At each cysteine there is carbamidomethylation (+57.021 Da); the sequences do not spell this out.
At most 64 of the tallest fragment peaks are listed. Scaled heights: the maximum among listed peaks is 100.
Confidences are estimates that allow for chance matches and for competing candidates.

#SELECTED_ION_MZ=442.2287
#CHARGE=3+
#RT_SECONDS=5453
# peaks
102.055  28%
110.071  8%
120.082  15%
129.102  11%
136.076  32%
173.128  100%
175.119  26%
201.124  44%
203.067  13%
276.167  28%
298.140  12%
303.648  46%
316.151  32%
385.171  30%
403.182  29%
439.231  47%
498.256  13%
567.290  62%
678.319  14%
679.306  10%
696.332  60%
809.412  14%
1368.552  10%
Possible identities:
#1 SLDSIIEQYTR [99%]
PTMs: none
Molecular formula: C57H93N15O21
Mass error: -2.1 ppm
Explained intensity: 87%
Bonds covered: 9 of 10
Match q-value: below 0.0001
Ions assigned: y1 (175.12); y2 (276.17); y3 (439.23); y4 (567.29); y5 (696.33); y6 (809.41); b2 (201.12); b3 (316.15); b4 (403.18); y5-H2O (678.32); y5-NH3 (679.31); b3-H2O (298.14); b4-H2O (385.17); b5-H2O (498.26); a2 (173.13); internal DS (203.07); immonium E (102.06); immonium Y (136.08)

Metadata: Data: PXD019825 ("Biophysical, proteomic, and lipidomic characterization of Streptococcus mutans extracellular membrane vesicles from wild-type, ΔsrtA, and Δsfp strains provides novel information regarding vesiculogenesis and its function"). Sample source (organism): Streptococcus mutans serotype C. Peptides were generated by digestion with trypsin. Instrument used: Q Exactive HF.